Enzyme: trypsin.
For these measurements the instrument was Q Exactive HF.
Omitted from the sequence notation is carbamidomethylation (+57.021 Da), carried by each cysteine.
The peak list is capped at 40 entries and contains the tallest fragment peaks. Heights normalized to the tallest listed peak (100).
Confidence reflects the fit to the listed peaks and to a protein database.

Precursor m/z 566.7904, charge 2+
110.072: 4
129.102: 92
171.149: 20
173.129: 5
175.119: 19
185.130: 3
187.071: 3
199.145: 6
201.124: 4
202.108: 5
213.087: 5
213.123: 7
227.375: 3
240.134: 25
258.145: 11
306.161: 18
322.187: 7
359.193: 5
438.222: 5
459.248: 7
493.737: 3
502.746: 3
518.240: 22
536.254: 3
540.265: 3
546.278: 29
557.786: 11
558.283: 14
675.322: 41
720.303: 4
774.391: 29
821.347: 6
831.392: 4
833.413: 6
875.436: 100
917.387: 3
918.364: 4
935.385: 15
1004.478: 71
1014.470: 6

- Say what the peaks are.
  H immonium	110.072
int. TV-CO	173.129
y1	175.119
int. TV	201.124
b2-H2O	240.134
b2	258.145
y2	322.187
b3	359.193
y7^2	438.222
y3	459.248
y8-H2O^2	493.737
y8^2	502.746
y4	546.278
parent-H2O^2	557.786
parent-NH3^2	558.283
y5	675.322
y6	774.391
y7	875.436
y8	1004.478

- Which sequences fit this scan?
  - KETVESHFR, confident